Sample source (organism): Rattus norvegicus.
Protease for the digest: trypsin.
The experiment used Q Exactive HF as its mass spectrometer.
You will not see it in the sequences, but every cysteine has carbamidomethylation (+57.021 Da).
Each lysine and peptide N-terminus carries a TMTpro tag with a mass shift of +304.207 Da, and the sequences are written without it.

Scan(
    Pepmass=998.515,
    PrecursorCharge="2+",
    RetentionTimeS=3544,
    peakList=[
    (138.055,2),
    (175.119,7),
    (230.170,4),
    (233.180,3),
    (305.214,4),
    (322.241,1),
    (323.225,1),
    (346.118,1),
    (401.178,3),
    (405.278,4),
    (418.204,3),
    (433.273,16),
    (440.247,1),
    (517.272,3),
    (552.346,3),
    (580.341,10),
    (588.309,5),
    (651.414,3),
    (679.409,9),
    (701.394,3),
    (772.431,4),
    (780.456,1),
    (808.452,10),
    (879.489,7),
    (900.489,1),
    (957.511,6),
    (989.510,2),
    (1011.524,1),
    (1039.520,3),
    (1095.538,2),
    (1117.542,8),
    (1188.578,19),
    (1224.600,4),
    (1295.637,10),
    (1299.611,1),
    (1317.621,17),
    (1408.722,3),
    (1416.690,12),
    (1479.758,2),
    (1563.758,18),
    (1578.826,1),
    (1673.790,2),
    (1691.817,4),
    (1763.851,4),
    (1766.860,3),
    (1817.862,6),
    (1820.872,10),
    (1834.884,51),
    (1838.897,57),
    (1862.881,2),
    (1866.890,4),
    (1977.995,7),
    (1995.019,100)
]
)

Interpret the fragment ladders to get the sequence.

Neutral precursor mass: 1995.015 Da, from m/z 998.515 at charge 2+.

Series: y; read from: C-terminus; start: water plus a proton (19.018):
y1 175.119: +156.101 = R
y3 418.204: +243.085 = a gap (could be D + Q, or E + N, or G + W, in either order)
y4 517.272: +99.068 = V
y5 588.309: +71.037 = A
y6 701.394: +113.085 = L/I
y7 772.431: +71.037 = A
y8 900.489: +128.058 = Q
y9 957.511: +57.022 = G
y10 1117.542: +160.031 = C(+57.02)
y11 1188.578: +71.036 = A
y12 1317.621: +129.043 = E
y13 1416.690: +99.069 = V
y14 1563.758: +147.068 = F
Gap from the last y ion to MH+: 432.26 = Q with the terminal +304.21

b ladder from the N-terminus, baseline proton = 1.007:
b1 433.273: +432.266 = Q with the terminal +304.21
b2 580.341: +147.068 = F
b3 679.409: +99.068 = V
b4 808.452: +129.043 = E
b5 879.489: +71.037 = A
b6 1039.520: +160.031 = C(+57.02)
b8 1224.600: +185.080 = a gap (could be A + N, or G + Q, in either order)
b9 1295.637: +71.037 = A
b10 1408.722: +113.085 = L/I
b11 1479.758: +71.036 = A
b12 1578.826: +99.068 = V
Remaining mass between the last b ion and MH+ - H2O: 399.19 = a stretch of undetermined residues

Partial sequence: QFVEACGQALAV<gap 243.085>R. Mass does not tell L from I, so L stands for either.

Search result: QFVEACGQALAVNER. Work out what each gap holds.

NE accounts for the 243.085 gap (calc. 243.086).
Total: 1995.017 Da calculated, 1995.015 Da from the precursor.

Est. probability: 99%
What each peak is:
* 175.12 = y1 +R
* 418.20 = y3 +NE
* 517.27 = y4 +V
* 588.31 = y5 +A
* 701.39 = y6 +L
* 772.43 = y7 +A
* 900.49 = y8 +Q
* 957.51 = y9 +G
* 1117.54 = y10 +C
* 1188.58 = y11 +A
* 1317.62 = y12 +E
* 1416.69 = y13 +V
* 1563.76 = y14 +F
* 433.27 = b1 +Q
* 580.34 = b2 +F
* 679.41 = b3 +V
* 808.45 = b4 +E
* 879.49 = b5 +A
* 1039.52 = b6 +C
* 1224.60 = b8 +GQ
* 1295.64 = b9 +A
* 1408.72 = b10 +L
* 1479.76 = b11 +A
* 1578.83 = b12 +V
* 401.18 = y3-NH3
* 1299.61 = y12-H2O
* 405.28 = a1
* 552.35 = a2
* 651.41 = a3
* 780.46 = a4
* 1011.52 = a6
* 989.51 = p-H2O^2
* 346.12 = int. CGQ
* 305.21 = tag ion